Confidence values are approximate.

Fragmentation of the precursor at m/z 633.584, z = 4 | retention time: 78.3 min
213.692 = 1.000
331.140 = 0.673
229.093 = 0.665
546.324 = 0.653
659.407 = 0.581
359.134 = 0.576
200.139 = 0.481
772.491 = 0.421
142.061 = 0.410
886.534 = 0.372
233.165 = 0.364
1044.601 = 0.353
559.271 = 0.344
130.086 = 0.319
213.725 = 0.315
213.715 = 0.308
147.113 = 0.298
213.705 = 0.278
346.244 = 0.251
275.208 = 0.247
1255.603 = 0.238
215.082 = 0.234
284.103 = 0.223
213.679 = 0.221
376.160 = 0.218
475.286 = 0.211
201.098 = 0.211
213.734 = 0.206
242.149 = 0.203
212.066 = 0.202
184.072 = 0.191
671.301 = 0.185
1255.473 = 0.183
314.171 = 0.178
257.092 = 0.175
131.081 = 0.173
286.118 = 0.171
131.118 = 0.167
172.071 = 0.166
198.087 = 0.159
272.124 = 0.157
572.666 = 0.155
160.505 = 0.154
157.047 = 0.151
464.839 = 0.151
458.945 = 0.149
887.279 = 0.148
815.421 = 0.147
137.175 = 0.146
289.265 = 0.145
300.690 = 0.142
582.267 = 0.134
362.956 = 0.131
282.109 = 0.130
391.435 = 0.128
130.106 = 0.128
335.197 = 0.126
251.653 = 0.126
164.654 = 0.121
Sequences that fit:
1. (cam)-NGFIQSLKDDPSQSANLLAEAKK | fair, 80%
Assignments:
* 130.086 = y1-NH3
* 147.113 = y1
* 172.071 = b1
* 201.098 = a2
* 212.066 = b2-NH3
* 229.093 = b2
* 272.124 = int. AEA
* 275.208 = y2
* 314.171 = int. LAE
* 346.244 = y3
* 359.134 = b3-NH3
* 376.160 = b3
* 475.286 = y4
* 546.324 = y5
* 659.407 = y6
* 772.491 = y7
* 886.534 = y8
* 1044.601 = y10
* 1255.603 = b11-NH3

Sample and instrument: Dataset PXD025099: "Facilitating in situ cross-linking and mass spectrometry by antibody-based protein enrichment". Taxon: Homo sapiens. The digesting enzyme was trypsin. Which instrument and fragmentation? Q Exactive HF and HCD.